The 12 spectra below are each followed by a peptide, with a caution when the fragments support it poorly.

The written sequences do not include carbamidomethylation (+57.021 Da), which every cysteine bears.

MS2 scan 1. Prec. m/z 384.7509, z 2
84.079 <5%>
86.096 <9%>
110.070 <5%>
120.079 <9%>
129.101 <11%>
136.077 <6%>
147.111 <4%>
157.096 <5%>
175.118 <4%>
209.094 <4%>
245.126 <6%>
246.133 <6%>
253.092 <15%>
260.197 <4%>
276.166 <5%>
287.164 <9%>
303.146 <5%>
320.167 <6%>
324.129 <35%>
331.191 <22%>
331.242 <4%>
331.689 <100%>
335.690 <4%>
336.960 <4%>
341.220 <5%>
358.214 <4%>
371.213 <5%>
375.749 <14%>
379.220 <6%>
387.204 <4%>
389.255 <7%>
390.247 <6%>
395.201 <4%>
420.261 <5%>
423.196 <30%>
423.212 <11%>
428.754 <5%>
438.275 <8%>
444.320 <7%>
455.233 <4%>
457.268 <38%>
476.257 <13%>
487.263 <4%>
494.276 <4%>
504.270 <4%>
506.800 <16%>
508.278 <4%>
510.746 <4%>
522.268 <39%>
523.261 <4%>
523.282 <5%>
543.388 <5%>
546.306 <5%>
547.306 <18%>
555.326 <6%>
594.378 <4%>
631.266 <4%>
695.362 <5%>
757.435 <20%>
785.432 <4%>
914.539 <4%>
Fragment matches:
375.749	precursor-H2O(2+)
129.101	y(1)-H2O
86.096	imm(L/I)
438.275	b(4)
444.320	y(4)
543.388	y(5)
420.261	b(4)-H2O
209.094	b(2)-NH3
260.197	y(2)
147.111	y(1)
ID: QPVLAIK
Probability correct: 0.80
Next best: none
Precursor neutral mass: 767.487 Da

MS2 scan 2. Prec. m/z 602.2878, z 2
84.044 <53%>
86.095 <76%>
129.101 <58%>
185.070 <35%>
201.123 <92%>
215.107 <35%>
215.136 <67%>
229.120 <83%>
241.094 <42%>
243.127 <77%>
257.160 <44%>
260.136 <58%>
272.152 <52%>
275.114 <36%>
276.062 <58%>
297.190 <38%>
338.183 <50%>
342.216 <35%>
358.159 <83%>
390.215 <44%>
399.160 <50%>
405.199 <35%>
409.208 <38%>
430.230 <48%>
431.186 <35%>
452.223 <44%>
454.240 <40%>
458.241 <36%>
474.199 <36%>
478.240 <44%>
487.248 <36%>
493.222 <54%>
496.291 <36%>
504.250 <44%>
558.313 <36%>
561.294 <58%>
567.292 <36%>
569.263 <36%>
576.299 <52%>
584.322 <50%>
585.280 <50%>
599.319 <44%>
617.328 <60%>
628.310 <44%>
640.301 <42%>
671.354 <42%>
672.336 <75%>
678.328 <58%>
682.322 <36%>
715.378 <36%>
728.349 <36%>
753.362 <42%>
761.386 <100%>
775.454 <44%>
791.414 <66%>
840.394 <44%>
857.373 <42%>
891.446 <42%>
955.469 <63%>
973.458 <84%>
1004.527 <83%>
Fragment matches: -
ID: no confident match
Precursor neutral mass: 1202.561 Da

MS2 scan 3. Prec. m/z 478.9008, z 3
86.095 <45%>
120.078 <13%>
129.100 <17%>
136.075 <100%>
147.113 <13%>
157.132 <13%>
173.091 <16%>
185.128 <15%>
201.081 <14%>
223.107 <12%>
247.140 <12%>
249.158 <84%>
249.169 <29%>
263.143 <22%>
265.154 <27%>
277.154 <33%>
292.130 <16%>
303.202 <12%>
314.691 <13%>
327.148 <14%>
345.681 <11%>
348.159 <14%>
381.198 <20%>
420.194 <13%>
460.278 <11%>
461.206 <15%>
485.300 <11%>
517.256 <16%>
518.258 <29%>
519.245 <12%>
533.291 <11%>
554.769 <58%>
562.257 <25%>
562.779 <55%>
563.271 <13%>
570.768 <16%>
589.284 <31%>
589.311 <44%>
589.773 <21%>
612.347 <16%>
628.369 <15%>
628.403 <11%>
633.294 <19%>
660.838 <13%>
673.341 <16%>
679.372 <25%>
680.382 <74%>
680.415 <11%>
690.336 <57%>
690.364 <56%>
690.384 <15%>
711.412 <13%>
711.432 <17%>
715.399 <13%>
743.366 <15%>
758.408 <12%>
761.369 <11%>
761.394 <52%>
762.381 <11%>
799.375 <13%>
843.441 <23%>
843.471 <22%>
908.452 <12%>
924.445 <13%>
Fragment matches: -
ID: no confident match
Precursor neutral mass: 1433.681 Da

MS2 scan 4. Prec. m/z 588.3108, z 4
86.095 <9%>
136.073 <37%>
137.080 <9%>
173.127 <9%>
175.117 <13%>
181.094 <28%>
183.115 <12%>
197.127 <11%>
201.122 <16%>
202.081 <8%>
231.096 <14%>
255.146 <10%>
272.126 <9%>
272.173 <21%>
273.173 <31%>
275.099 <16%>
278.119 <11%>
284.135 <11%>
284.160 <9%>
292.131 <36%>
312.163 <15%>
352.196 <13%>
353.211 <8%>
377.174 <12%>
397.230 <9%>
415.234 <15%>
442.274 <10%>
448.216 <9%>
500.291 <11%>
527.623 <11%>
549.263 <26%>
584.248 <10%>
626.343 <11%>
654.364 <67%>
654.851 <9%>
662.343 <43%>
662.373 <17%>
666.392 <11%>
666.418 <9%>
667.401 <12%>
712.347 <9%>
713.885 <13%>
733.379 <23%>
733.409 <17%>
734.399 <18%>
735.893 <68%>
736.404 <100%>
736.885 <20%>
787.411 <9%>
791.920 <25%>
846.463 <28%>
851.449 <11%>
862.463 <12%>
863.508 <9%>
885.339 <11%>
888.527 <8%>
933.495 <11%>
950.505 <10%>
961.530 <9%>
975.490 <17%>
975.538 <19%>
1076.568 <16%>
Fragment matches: -
ID: none found
Precursor neutral mass: 2349.214 Da

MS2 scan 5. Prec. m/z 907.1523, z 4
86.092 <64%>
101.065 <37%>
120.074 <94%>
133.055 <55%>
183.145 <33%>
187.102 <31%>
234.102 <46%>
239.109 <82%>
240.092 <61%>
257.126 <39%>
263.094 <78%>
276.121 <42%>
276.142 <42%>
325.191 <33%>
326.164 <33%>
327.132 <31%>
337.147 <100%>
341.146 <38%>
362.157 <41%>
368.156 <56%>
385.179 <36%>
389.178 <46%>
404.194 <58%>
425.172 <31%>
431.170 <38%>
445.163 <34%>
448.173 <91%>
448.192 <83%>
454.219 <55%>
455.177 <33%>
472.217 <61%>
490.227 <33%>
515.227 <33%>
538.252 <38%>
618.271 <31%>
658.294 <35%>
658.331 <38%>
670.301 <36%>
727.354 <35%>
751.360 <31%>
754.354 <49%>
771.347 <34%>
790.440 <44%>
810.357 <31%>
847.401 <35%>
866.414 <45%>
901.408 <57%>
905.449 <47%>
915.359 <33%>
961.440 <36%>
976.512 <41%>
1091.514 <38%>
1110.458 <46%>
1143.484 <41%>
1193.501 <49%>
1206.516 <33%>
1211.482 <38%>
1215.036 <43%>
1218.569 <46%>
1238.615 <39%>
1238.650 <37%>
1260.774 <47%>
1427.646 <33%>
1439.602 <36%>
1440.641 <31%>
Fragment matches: -
ID: none found
Precursor neutral mass: 3624.580 Da

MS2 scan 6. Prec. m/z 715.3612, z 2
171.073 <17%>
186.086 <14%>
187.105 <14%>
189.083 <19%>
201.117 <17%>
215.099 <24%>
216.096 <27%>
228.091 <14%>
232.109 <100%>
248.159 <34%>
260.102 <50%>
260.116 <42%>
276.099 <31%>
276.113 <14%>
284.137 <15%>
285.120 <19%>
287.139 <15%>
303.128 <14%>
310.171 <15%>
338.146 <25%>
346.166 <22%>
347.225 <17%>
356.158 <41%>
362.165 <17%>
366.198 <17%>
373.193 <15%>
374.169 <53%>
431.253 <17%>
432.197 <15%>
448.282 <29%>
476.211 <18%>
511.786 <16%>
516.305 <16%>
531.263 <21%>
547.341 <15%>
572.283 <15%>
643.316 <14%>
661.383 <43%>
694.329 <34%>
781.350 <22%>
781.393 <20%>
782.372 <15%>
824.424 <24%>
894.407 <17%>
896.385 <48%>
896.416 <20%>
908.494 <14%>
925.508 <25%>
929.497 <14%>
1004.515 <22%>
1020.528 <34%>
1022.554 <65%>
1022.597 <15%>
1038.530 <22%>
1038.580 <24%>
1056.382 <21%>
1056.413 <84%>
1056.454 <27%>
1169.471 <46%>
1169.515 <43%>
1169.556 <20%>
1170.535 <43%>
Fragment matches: -
ID: no confident match
Precursor neutral mass: 1428.708 Da

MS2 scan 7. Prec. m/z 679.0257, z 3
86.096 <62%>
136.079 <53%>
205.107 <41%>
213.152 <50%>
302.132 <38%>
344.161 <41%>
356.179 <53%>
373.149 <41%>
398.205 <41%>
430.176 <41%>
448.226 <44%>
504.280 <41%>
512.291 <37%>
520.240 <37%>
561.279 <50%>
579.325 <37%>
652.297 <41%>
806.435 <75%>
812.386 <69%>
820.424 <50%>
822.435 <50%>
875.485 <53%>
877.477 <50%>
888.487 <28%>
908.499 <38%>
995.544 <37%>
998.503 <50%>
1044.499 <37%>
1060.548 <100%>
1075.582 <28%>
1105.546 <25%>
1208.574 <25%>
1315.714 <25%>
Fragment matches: -
ID: unassigned
Precursor neutral mass: 2034.055 Da

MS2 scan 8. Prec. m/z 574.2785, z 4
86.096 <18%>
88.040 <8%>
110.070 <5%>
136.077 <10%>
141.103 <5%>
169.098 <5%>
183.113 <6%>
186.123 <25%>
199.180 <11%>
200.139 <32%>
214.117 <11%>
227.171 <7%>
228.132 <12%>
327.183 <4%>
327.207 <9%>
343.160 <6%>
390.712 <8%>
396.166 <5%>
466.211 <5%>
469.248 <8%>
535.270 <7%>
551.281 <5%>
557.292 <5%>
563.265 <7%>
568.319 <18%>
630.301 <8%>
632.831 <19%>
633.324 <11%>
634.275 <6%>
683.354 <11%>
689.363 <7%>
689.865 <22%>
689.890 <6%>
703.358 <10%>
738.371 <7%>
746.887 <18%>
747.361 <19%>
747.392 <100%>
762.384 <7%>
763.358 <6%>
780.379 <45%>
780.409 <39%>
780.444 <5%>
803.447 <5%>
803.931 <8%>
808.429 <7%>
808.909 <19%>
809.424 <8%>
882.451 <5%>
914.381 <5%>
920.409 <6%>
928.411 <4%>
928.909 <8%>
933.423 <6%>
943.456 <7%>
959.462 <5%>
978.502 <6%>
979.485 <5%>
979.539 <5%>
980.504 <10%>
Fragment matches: -
ID: not identified
Precursor neutral mass: 2293.085 Da

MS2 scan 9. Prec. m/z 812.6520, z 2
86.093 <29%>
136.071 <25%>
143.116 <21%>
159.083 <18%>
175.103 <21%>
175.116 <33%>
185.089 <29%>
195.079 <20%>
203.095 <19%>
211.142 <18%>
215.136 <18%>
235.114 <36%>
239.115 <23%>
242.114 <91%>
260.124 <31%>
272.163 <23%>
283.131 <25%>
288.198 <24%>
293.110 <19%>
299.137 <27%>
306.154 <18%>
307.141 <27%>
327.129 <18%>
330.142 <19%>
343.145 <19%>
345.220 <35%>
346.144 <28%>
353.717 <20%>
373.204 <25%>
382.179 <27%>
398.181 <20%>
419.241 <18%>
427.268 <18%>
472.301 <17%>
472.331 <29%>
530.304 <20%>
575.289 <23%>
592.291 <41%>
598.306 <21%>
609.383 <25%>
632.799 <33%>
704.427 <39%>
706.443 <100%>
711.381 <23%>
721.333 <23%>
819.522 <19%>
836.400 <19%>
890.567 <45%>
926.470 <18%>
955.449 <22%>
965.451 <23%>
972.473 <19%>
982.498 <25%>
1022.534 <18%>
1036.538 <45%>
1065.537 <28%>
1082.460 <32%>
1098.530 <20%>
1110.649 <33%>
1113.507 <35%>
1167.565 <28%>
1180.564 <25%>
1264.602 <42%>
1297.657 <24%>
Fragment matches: -
ID: none found
Precursor neutral mass: 1623.289 Da

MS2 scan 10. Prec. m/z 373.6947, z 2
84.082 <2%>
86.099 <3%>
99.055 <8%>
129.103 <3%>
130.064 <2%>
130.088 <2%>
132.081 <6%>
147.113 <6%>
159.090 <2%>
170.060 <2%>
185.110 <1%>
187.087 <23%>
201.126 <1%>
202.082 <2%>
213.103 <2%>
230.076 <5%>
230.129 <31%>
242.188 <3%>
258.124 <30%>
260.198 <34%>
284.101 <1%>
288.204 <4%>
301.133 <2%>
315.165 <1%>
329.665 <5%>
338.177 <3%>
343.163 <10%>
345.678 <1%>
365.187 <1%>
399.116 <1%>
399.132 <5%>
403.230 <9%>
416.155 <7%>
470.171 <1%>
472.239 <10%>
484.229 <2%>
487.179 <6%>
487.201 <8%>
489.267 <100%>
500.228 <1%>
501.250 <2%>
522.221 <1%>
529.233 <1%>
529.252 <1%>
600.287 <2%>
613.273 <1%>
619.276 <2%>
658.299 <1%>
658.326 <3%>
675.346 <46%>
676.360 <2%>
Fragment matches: -
ID: unassigned
Precursor neutral mass: 745.375 Da

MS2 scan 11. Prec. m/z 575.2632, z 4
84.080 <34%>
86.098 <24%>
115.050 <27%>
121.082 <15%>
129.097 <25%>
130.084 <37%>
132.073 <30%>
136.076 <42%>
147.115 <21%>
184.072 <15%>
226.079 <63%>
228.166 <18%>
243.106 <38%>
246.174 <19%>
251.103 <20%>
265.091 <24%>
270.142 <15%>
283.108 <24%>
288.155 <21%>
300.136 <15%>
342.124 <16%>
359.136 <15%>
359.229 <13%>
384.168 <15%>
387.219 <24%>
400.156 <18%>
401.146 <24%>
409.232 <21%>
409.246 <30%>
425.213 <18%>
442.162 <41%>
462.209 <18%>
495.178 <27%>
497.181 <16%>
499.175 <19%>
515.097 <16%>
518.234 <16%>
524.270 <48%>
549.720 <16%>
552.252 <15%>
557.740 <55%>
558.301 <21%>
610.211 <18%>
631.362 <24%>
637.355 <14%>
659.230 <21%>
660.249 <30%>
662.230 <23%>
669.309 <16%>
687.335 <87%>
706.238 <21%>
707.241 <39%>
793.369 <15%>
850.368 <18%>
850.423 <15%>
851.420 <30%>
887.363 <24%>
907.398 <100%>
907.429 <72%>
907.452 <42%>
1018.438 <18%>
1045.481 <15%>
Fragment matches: -
ID: not identified
Precursor neutral mass: 2297.024 Da

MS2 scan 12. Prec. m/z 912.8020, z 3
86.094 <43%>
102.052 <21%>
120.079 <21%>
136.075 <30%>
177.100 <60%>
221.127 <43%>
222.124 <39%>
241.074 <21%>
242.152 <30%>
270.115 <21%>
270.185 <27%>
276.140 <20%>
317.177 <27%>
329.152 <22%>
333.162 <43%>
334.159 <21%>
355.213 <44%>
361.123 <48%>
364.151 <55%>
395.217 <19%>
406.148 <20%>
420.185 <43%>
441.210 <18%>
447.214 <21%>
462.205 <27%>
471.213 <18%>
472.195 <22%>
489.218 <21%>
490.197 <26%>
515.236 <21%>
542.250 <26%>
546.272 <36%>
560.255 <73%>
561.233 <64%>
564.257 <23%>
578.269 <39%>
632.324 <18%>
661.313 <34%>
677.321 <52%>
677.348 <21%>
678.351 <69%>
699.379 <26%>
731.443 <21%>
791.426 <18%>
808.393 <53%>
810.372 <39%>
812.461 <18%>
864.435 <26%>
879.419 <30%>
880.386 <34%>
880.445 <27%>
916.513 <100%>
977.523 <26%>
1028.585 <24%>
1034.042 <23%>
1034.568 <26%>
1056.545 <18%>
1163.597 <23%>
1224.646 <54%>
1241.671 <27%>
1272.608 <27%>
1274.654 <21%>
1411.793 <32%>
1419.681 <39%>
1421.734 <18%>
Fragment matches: -
ID: no confident match
Precursor neutral mass: 2735.384 Da

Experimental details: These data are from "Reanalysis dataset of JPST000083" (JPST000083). Organism of origin: Homo sapiens. Deep proteome profiling of a human induced pluripotent stem cell line by single-shot LC-MS/MS on a two-meter monolithic silica C18 capillary column without prefractionation. there are no experimental groups. For digestion, trypsin was used. Acquired on TripleTOF 5600.